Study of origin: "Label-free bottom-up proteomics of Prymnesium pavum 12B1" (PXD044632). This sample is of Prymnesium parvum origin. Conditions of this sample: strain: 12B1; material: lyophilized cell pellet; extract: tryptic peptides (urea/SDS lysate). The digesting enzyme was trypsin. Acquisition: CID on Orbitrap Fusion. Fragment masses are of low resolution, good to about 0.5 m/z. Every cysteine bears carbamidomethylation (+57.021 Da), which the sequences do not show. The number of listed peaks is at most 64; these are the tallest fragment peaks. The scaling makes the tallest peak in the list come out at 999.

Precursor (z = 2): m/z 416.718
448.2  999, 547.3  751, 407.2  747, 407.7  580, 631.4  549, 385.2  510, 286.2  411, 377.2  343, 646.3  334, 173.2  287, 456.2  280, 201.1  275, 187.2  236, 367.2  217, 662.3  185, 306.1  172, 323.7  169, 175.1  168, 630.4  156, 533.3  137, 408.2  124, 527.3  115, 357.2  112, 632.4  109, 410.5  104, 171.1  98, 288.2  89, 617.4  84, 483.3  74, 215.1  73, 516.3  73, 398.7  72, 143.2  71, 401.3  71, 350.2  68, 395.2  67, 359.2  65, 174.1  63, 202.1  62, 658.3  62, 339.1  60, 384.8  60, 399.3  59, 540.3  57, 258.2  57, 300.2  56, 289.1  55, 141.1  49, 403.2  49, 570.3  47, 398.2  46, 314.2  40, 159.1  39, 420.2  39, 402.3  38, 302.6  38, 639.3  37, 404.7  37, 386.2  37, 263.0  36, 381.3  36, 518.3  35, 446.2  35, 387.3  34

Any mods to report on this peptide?
None.

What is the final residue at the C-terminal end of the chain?
Arginine, written R.

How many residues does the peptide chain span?
It has 8 residues.

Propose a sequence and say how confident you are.
1. ADVVAAMR | 99%

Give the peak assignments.
448.2 = y4; 547.3 = y5; 407.2 = parent-H2O++; 385.2 = b4; 286.2 = b3; 377.2 = y3; 646.3 = y6; 456.2 = b5; 187.2 = b2; 367.2 = b4-H2O; 306.1 = y2; 323.7 = y6++; 175.1 = y1; 630.4 = a7; 527.3 = b6; 357.2 = a4; 288.2 = y2-H2O; 359.2 = y3-H2O; 658.3 = b7; 258.2 = a3; 159.1 = a2; 386.2 = b4 isotope

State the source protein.
cGMP-dependent protein kinase (AB1Y20_009319, A0AB34K408), residues 107 to 114.

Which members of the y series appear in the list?
y1, y2, y3, y4, y5 and y6.

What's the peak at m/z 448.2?
m/z: 448.2 | Ion: y4 | Description: the last 4 residues (AAMR), charge 1+

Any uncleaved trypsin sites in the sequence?
The peptide contains none.